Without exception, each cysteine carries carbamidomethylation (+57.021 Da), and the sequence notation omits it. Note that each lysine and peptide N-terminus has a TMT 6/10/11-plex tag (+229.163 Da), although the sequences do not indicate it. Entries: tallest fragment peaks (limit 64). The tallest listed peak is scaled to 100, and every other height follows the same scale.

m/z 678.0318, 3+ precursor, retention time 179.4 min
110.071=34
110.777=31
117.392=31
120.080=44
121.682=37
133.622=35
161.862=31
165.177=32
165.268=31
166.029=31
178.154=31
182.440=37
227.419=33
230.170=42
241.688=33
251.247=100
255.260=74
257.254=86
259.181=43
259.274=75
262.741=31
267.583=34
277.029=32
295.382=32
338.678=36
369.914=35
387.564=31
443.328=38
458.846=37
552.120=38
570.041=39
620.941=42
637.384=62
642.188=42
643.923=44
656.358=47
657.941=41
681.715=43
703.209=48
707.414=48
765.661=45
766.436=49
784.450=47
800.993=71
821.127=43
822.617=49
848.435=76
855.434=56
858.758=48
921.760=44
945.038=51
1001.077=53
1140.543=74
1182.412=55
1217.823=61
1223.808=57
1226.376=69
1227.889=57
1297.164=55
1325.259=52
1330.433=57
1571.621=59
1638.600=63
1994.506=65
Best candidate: FVAEDGAETVFNFK
Estimated probability: 60%
Neutral mass: 2031.074 Da
Assignments:
110.071=34 none
110.777=31 none
117.392=31 none
120.080=44 imm. F
121.682=37 none
133.622=35 none
161.862=31 none
165.177=32 none
165.268=31 none
166.029=31 none
178.154=31 none
182.440=37 none
227.419=33 none
230.170=42 tag ion
241.688=33 none
251.247=100 none
255.260=74 none
257.254=86 none
259.181=43 none
259.274=75 none
262.741=31 none
267.583=34 none
277.029=32 none
295.382=32 none
338.678=36 none
369.914=35 none
387.564=31 none
443.328=38 none
458.846=37 none
552.120=38 none
570.041=39 none
620.941=42 none
637.384=62 y3
642.188=42 none
643.923=44 none
656.358=47 none
657.941=41 none
681.715=43 none
703.209=48 none
707.414=48 none
765.661=45 none
766.436=49 none
784.450=47 y4
800.993=71 none
821.127=43 none
822.617=49 none
848.435=76 b6
855.434=56 none
858.758=48 none
921.760=44 none
945.038=51 none
1001.077=53 none
1140.543=74 none
1182.412=55 none
1217.823=61 none
1223.808=57 none
1226.376=69 none
1227.889=57 none
1297.164=55 none
1325.259=52 none
1330.433=57 none
1571.621=59 none
1638.600=63 none
1994.506=65 none

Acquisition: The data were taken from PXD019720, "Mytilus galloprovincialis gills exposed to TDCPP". Organism(s): Mytilus galloprovincialis. Sample details: run type: fraction series; material: gills; mixed conditions: control, solvent control (acetone) and TDCPP 10 µg/L at 7 and 28 days; extract: high pH reversed-phase peptide fraction; fraction: fraction 5. The protease used was trypsin. The instrument used was LTQ Orbitrap Elite.